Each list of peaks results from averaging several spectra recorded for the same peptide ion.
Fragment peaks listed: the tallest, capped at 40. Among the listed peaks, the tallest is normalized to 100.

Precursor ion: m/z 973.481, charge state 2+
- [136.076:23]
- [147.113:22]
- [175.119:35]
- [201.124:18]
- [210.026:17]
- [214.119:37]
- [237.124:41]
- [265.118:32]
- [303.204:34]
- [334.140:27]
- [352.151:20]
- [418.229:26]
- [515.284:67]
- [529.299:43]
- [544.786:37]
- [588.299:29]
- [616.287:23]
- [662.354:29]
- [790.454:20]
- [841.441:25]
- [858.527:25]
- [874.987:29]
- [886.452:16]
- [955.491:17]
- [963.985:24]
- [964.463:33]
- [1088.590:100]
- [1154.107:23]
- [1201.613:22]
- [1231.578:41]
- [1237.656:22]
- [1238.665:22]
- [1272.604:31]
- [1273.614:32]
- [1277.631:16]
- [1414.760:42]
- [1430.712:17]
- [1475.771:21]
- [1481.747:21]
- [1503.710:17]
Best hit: TYSIN[Deamidated]EGNYIKFPN[Deamidated]GVK
Probability: 0.70
Alternative assignments: TYSINEGN[Deamidated]YIKFPN[Deamidated]GVK [0.25]
Protein match: Fructose-1,6-bisphosphatase class 1 (fbp, P0A993)
Position in protein: 202-218
Protein's organism: Escherichia coli
Peak labels (best match):
- [136.076:23] <Y immonium>
- [147.113:22] <y1>
- [175.119:35] <n/a>
- [201.124:18] <n/a>
- [210.026:17] <n/a>
- [214.119:37] <n/a>
- [237.124:41] <a2>
- [265.118:32] <b2>
- [303.204:34] <y3>
- [334.140:27] <b3-H2O>
- [352.151:20] <b3>
- [418.229:26] <y4>
- [515.284:67] <y5>
- [529.299:43] <n/a>
- [544.786:37] <n/a>
- [588.299:29] <n/a>
- [616.287:23] <n/a>
- [662.354:29] <y6>
- [790.454:20] <y7>
- [841.441:25] <y15^2>
- [858.527:25] <n/a>
- [874.987:29] <n/a>
- [886.452:16] <n/a>
- [955.491:17] <n/a>
- [963.985:24] <n/a>
- [964.463:33] <p-H2O^2>
- [1088.590:100] <n/a>
- [1154.107:23] <n/a>
- [1201.613:22] <n/a>
- [1231.578:41] <n/a>
- [1237.656:22] <y11>
- [1238.665:22] <y11 13C>
- [1272.604:31] <n/a>
- [1273.614:32] <n/a>
- [1277.631:16] <n/a>
- [1414.760:42] <n/a>
- [1430.712:17] <n/a>
- [1475.771:21] <n/a>
- [1481.747:21] <y13>
- [1503.710:17] <n/a>

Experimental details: The sample material stems from Escherichia coli. The fragmentation method was HCD.